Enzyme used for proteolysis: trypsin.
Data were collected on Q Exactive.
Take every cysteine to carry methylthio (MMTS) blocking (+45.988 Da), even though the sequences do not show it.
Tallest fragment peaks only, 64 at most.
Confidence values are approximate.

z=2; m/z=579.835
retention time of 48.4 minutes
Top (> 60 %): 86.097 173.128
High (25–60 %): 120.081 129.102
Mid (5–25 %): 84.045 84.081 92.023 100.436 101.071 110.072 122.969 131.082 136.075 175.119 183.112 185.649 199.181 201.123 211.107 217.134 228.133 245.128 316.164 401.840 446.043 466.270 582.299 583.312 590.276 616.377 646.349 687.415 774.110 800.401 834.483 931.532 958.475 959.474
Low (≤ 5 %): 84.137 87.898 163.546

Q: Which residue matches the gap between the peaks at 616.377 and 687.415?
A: Spacing 71.038 -> alanine (A), residue mass 71.037.

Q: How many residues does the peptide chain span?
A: 10 residues in total.

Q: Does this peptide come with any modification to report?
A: No.

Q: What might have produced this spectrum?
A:
#1 LNPFAQVTIR, probability 99%

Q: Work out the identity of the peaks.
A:
| m/z | ion |
|---|---|
| 86.097 | imm. L/I |
| 173.128 | int(VT-CO) |
| 120.081 | imm. F |
| 931.532 | y(8)+ |
| 687.415 | y(6)+ |
| 201.123 | int(VT) |
| 175.119 | y(1)+ |
| 217.134 | int(PF-CO) |
| 834.483 | y(7)+ |
| 466.270 | y(8)++ |
| 245.128 | int(PF) |
| 228.133 | b(2)+ |
| 101.071 | imm. Q |
| 183.112 | int(VT-H2O) |
| 616.377 | y(5)+ |
| 211.107 | b(2)-NH3+ |
| 316.164 | int(PFA) |
| 84.045 | imm. Q-NH3 |

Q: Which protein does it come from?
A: 60S ribosomal protein L4-like (LOC103507347, A0A3Q0IP06), residues 133 to 142; it is shared, with other genes numbering 1.

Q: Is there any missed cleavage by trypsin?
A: No.